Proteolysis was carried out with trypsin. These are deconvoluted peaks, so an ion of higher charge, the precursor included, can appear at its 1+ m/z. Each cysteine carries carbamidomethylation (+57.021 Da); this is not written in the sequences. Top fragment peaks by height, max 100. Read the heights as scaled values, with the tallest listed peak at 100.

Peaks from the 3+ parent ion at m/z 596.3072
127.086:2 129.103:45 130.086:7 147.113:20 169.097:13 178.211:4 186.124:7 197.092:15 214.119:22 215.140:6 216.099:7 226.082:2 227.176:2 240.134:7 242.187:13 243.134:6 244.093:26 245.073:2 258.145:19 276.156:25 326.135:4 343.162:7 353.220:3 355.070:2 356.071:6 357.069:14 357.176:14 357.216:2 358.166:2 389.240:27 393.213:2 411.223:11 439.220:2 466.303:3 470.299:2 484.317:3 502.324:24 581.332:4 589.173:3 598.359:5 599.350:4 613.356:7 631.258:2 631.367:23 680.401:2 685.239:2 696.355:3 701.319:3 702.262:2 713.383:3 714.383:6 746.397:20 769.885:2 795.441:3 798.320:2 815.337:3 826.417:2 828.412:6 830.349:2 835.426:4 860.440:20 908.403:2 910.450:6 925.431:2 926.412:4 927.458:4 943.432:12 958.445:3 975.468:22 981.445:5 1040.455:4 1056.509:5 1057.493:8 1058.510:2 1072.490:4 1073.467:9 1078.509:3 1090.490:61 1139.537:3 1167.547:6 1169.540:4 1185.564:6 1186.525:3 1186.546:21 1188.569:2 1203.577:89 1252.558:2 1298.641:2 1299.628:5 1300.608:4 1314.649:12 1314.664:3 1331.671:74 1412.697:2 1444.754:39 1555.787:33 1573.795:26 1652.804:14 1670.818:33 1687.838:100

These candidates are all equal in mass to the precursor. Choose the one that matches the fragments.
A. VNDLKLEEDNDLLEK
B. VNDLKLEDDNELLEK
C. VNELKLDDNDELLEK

C (VNELKLDDNDELLEK). Looking at matched b and y ions, we get 9 for A, 10 for B and 16 for C.

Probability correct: 0.99
Labelled peaks:
1687.838: y14
1203.577: y10
1331.671: y11
1090.490: y9
129.103: y1-H2O
1444.754: y12
1670.818: y14-NH3
1555.787: y13-H2O
389.240: y3
1573.795: y13
244.093: NE internal
276.156: y2
502.324: y4
631.367: y5
975.468: y8
214.119: b2
1186.546: y10-NH3
746.397: y6
860.440: y7
147.113: y1
258.145: y2-H2O
197.092: b2-NH3
357.176: NEL internal
242.187: LK internal
1314.649: y11-NH3
1073.467: y9-NH3
613.356: y5-H2O
216.099: NE-CO internal
343.162: b3
186.124: a2
130.086: y1-NH3
215.140: EL-CO internal
1185.564: y10-H2O
910.450: b8-NH3
243.134: EL internal
326.135: b3-NH3
1072.490: y9-H2O
835.426: y14-H2O^2+
958.445: y8-NH3
484.317: y4-H2O
439.220: b4-NH3
357.216: KLD internal
226.082: NE-H2O internal
227.176: LL internal
680.401: b6-NH3
470.299: LKLD internal